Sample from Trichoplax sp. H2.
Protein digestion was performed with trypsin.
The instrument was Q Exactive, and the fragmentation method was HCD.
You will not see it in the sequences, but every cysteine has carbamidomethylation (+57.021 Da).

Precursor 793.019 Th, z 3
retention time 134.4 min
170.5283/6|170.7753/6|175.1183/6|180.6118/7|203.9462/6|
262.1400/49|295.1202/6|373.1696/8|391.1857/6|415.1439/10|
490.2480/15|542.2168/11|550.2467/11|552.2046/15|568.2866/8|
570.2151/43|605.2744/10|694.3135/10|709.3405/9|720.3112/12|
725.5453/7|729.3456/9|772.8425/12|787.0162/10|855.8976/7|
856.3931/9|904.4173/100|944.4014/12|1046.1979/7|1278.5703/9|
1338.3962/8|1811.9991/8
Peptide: (ac)-SDTSHPPLQESGHEIDDVEDK
Certainty: 0.90
Formula: C98H149N27O42 | Intensity explained: 77% | Bond coverage: 9 of 20 | Precursor neutral mass: 2376.035 Da | Stretches of unproven order: S1-H5, P7-G12, H13-E14, D20-K21
Fragment assignments:
262.1400: y2
373.1696: y3-18
391.1857: y3
415.1439: b4-18
490.2480: y4
542.2168: a5
550.2467: y9(2+)
552.2046: b5-18
570.2151: b5
605.2744: y5
720.3112: y6
772.8425: b14(2+)
787.0162: p-18(3+)
855.8976: y15(2+)
856.3931: y15(2+)+i
904.4173: y16(2+)
944.4014: b17(2+)
1278.5703: b12